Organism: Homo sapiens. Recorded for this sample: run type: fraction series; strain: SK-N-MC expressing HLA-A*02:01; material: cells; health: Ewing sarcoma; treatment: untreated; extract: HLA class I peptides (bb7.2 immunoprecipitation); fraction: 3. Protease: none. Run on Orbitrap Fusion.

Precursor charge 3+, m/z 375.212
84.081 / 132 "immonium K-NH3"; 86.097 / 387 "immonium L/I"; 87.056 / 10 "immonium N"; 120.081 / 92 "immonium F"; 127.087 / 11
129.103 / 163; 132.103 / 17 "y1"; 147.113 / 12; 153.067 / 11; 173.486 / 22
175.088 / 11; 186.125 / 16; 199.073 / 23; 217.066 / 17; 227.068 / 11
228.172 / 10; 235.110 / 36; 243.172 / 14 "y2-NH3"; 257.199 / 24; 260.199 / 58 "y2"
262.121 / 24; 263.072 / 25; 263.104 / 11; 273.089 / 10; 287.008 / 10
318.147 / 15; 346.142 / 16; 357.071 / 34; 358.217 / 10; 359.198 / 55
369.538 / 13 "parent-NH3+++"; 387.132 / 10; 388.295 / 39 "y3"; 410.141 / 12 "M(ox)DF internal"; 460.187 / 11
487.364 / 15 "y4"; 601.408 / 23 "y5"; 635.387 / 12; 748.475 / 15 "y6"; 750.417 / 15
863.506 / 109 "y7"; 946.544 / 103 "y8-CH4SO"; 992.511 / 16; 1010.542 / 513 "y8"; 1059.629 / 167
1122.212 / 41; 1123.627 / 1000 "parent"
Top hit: IM(ox)DFNVKKL
How sure: secure
Modifications: oxidation on M2
Calculated mass: 1122.6107 Da
Explained intensity: 75%
Bond coverage: 8 of 8
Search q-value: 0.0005
Taxon: Homo sapiens
Neutral mass: 1122.614 Da
Stretches of unproven order: none